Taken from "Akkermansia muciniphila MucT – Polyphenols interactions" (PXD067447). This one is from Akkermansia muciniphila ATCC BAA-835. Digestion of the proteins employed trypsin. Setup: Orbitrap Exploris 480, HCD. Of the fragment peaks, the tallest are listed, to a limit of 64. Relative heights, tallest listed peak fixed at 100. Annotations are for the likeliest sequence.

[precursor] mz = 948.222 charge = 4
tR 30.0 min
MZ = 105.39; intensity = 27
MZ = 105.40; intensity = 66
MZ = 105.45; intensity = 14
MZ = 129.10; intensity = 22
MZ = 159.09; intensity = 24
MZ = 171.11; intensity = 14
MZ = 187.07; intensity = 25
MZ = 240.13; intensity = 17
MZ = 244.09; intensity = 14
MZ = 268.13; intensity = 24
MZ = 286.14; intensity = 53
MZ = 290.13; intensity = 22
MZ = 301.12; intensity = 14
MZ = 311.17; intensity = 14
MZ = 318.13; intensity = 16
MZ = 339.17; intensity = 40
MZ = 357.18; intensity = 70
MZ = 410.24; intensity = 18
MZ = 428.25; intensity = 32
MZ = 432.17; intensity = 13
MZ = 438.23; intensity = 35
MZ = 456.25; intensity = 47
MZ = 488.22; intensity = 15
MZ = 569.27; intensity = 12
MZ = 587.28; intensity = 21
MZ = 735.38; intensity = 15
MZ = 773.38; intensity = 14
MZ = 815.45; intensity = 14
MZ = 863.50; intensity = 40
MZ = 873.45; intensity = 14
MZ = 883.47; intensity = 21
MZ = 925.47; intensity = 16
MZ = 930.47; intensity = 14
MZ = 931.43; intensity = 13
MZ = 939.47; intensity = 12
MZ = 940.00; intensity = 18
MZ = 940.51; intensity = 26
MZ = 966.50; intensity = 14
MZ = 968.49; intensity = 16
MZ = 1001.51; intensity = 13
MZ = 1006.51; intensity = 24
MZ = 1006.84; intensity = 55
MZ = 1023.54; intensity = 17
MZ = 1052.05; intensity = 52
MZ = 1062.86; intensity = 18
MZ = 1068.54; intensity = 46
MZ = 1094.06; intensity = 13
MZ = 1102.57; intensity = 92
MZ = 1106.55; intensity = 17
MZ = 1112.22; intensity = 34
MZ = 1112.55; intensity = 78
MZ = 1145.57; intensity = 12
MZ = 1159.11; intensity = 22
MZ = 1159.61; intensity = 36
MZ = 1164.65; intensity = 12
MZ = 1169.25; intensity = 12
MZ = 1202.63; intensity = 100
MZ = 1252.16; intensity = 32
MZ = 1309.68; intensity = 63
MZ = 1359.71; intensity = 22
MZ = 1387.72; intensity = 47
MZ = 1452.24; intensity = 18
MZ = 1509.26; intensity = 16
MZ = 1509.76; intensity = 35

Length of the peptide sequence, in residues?
35 residues in total.

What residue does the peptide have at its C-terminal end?
Lysine, written K.

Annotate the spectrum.
| m/z | ion |
|---|---|
| 1202.63 | y22^2 |
| 1102.57 | y20^2 |
| 1112.55 | y30^3 isotope |
| 357.18 | b4 |
| 1309.68 | y24^2 |
| 1006.84 | y28^3 isotope |
| 286.14 | b3 |
| 1052.05 | y19^2 |
| 456.25 | b5 |
| 1387.72 | y26^2 |
| 1068.54 | y29^3 |
| 863.50 | y8 |
| 339.17 | b4-H2O |
| 1159.61 | y21^2 isotope |
| 1509.76 | y28^2 isotope |
| 438.23 | b5-H2O |
| 1112.22 | y30^3 |
| 428.25 | a5 |
| 1252.16 | y23^2 |
| 187.07 | b2 |
| 268.13 | b3-H2O |
| 1006.51 | y28^3 |
| 159.09 | W immonium |
| 1159.11 | y21^2 |
| 129.10 | y1-H2O |
| 290.13 | int. MW-CO |
| 587.28 | b6 |
| 1452.24 | y27^2 |
| 1023.54 | y18^2 |
| 925.47 | y26^3 |
| 318.13 | int. MW |
| 968.49 | y27^3 |
| 1509.26 | y28^2 |
| 735.38 | y20^3 |
| 966.50 | y17^2 |
| 244.09 | int. NE |
| 815.45 | y14^2 |
| 873.45 | y24^3 |
| 773.38 | b7 |
| 171.11 | int. VA |
| 1094.06 | y20-NH3^2 |
| 432.17 | int. MWN |
| 569.27 | b6-H2O |

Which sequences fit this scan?
EGVAVMWNEGVDVSITGNSTNPTRFQHPVAGTYKK
Estimated probability: 99%

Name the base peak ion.
m/z 1202.63 is identified as y22^2, representing the last 22 residues (SITGNSTNPTRFQHPVAGTYKK), charge 2+.